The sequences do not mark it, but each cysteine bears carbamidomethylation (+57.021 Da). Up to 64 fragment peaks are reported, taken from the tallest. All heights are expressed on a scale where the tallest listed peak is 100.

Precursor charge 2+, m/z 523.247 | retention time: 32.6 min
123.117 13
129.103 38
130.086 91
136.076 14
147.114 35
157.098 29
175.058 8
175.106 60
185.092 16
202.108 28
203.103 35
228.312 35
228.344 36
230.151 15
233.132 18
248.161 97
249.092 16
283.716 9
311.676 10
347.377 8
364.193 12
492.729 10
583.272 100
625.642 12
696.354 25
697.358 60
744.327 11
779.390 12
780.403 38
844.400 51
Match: TTM[Oxidation]IGYDTK
Confidence: 99%
Modified residues: oxidation on M3 | Chemical formula: C44H72N10O17S | Share of listed intensity explained: 59% | Backbone bonds with an ion: 5 of 8 | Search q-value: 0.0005 | Organism: Kingella kingae | Precursor neutral mass: 1044.479 Da
Labelled peaks:
- 129.10: y(1)-H2O
- 130.09: y(1)-NH3
- 136.08: imm Y
- 147.11: y(1)
- 175.11: a(2)
- 185.09: b(2)-H2O
- 203.10: b(2)
- 230.15: y(2)-H2O
- 248.16: y(2)
- 249.09: TM[Oxidation] internal
- 583.27: y(5)
- 696.35: y(6)
- 779.39: y(7)-CH4SO

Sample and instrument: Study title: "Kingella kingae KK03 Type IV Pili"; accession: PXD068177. Organism of origin: Kingella kingae PYKK081. Conditions of this sample: strain: KK03; genotype: wild type; material: purified type IV pili; medium: chocolate agar. Protein digestion was performed with trypsin. The experiment used Orbitrap Exploris 480 as its mass spectrometer.